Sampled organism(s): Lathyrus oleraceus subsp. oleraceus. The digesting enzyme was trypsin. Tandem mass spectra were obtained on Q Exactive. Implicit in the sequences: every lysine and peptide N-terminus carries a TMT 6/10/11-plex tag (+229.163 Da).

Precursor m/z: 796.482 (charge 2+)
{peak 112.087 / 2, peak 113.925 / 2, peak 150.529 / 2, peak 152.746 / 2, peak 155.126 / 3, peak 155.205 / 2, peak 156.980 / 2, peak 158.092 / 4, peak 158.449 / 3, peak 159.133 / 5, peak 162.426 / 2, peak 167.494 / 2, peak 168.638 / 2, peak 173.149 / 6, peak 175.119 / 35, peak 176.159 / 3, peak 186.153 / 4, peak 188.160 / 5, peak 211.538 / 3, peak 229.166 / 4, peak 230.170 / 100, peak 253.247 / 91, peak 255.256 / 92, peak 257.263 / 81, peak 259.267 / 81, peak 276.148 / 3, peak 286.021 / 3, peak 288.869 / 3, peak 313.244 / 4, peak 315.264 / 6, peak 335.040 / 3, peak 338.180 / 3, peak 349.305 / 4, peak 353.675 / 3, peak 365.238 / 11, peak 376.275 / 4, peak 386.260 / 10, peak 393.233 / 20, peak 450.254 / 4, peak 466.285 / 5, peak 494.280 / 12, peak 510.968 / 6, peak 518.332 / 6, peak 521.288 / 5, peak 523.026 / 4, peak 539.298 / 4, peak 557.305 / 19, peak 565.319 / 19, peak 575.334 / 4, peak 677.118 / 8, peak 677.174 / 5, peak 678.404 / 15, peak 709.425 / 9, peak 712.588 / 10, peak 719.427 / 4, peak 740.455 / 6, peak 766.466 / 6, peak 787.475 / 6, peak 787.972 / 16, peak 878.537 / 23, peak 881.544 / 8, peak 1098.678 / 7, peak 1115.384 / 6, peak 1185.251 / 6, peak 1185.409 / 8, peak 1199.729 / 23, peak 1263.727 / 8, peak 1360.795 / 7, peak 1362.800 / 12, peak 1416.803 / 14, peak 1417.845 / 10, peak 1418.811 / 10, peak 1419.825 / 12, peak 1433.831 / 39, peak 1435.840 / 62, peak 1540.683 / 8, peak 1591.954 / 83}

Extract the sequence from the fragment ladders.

The precursor's neutral mass is 1590.949 Da, given m/z 796.482 and charge 2+.

y series from the C-terminal end, starting value H2O + H+ (19.018):
y1 175.119: +156.101 = R
y ion 557.305: +382.186 = a gap, not read here
y ion 1098.678: +541.373 = a gap, not read here
y ion 1199.729: +101.051 = T
MH+ minus the last y ion: 392.23 = Y with the terminal +229.16

b series | from N-terminus | start H+ (1.007):
b1 393.233: +392.226 = Y with the terminal +229.16
b2 494.280: +101.047 = T
b3 565.319: +71.039 = A
b4 678.404: +113.085 = L/I
b ion 1417.845: +739.441 = a gap, not read here
Last b ion to whole peptide (MH+, less water): 156.10 = R

The complement of y 557.305 lies 357.25 from b 678.404: K(+229.16)

Partial sequence: YTALK[382.186]R. Any L could be I.

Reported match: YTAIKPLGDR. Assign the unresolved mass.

PLGD weighs 382.185, for the gap of 382.186.
Its calculated mass is 1590.950 Da, and the precursor gives 1590.949.

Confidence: near certain
Peaks accounted for:
| m/z | ion |
|---|---|
| 112.087 | imm. R-NH3 |
| 158.092 | y_1-NH3 |
| 175.119 | y_1 |
| 230.170 | intact tag |
| 365.238 | a_1 |
| 393.233 | b_1 |
| 466.285 | a_2 |
| 494.280 | b_2 |
| 518.332 | b_5++ |
| 539.298 | y_5-H2O |
| 557.305 | y_5 |
| 565.319 | b_3 |
| 678.404 | b_4 |
| 709.425 | b_9++ |
| 787.475 | precursor-H2O++ |
| 787.972 | precursor-NH3++ |
| 1098.678 | y_8 |
| 1199.729 | y_9 |
| 1417.845 | b_9 |
| 1591.954 | precursor |